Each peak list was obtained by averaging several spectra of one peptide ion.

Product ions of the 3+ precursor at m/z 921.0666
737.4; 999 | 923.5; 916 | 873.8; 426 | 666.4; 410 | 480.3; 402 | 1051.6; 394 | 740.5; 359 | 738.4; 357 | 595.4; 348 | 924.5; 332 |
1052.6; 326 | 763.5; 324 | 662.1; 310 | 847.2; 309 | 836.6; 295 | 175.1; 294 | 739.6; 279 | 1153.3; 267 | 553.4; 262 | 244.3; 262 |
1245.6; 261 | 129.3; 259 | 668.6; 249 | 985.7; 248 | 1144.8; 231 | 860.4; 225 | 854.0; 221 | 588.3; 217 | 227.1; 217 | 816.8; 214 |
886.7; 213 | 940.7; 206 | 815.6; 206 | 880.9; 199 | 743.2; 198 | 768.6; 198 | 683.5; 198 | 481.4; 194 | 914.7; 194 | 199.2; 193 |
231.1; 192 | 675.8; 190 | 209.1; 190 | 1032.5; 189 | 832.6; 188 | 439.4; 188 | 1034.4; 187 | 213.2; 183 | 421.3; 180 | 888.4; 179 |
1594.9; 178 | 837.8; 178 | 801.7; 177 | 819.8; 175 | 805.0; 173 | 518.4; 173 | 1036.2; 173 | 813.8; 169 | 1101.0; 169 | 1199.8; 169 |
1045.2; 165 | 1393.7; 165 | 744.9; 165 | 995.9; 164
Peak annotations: {"737.4": "y7", "923.5": "y9", "666.4": "y6", "480.3": "y4", "1051.6": "y10", "738.4": "y7 iso1", "595.4": "y5", "924.5": "y9 iso1", "1052.6": "y10 iso1", "847.2": "b15-H2O(2+)", "836.6": "y8", "175.1": "y1", "1153.3": "y21(2+)", "244.3": "y2-H2O", "985.7": "y18-H2O(2+)", "227.1": "b2", "199.2": "a2", "675.8": "b12-H2O(2+)", "209.1": "b2-H2O", "439.4": "b4-H2O", "1036.2": "y19-H2O(2+)", "1045.2": "y19(2+)", "1393.7": "y13"}
Top hit: EPTESETDDHINENVQSVAADMSSR 99%
Modified residues: none
Cleavages seen: 12 of 24
Order not shown by the fragments: E1-P2, T3-E4, S5-E6, T7-N12, E13-V15, M22-S24

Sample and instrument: The sample comes from Zea mays. The spectra were recorded with HCD fragmentation. Low-resolution MS/MS; allow 0.5 m/z on fragment masses.